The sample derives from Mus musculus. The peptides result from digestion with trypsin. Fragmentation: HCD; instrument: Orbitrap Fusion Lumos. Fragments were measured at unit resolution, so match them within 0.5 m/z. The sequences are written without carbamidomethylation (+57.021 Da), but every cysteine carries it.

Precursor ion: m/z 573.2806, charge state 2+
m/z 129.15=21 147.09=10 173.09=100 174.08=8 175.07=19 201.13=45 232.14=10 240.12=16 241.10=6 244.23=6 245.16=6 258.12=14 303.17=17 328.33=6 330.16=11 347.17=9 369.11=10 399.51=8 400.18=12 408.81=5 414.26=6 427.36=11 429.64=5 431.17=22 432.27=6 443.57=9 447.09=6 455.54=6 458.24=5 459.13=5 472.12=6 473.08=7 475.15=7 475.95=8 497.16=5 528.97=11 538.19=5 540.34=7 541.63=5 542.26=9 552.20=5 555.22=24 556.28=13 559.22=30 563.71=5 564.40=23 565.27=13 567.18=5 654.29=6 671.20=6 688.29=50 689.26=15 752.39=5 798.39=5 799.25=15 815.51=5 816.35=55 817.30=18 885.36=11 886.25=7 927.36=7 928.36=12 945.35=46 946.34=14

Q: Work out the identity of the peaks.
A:
a2: 173.09
y1: 175.07
b2: 201.13
y2: 303.17
b3: 330.16
y6 2+: 408.81
y3-NH3: 414.26
y3: 431.17
y3 isotope: 432.27
b4: 458.24
y4-NH3: 542.26
y4: 559.22
precursor-H2O 2+: 564.40
y5-NH3: 671.20
y5: 688.29
y5 isotope: 689.26
y6-H2O: 798.39
y6: 816.35
y6 isotope: 817.30
y7-H2O: 927.36
y7-NH3: 928.36
y7: 945.35
y7 isotope: 946.34

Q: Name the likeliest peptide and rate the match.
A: SLEQEQQQR
Reliability: 99%

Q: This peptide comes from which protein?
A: Prostate tumor-overexpressed gene 1 protein homolog (Ptov1, Q91VU8), residues 404 to 412.

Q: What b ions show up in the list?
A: b2, b3 and b4.

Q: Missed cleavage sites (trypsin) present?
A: No missed cleavages.